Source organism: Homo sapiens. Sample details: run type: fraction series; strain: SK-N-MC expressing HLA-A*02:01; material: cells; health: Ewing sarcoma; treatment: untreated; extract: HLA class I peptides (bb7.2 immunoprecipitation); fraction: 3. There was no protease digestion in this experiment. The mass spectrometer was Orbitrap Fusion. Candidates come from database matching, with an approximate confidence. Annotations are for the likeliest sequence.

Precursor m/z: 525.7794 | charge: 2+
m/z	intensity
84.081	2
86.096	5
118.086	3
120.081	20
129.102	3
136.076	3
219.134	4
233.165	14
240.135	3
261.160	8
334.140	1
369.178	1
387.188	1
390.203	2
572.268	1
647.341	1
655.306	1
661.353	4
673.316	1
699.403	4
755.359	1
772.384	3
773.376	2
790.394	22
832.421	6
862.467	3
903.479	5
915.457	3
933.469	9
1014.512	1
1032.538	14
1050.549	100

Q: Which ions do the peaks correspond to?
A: 1050.549 is prec | 790.394 is y7 | 120.081 is imm. F | 233.165 is a2 | 933.469 is b8 | 261.160 is b2 | 832.421 is b7 | 903.479 is y8 | 86.096 is imm. L/I | 661.353 is y6 | 219.134 is y2 | 772.384 is y7-H2O | 915.457 is b8-H2O | 118.086 is y1 | 84.081 is imm. K-NH3 | 390.203 is b3 | 647.341 is b5 | 387.188 is y4-NH3

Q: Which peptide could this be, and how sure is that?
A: FLEKEGQTV
Chance of being right: 0.99
Lower-ranked matches: none found

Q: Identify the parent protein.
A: Paraneoplastic antigen Ma2 (PNMA2, Q9UL42), residues 109 to 117.

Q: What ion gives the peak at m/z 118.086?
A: The ion observed at m/z 118.086 is y1. It represents the last residue (V), charge 1+.

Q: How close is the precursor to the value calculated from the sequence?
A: Theoretical m/z 525.7769; mass error +4.7 ppm.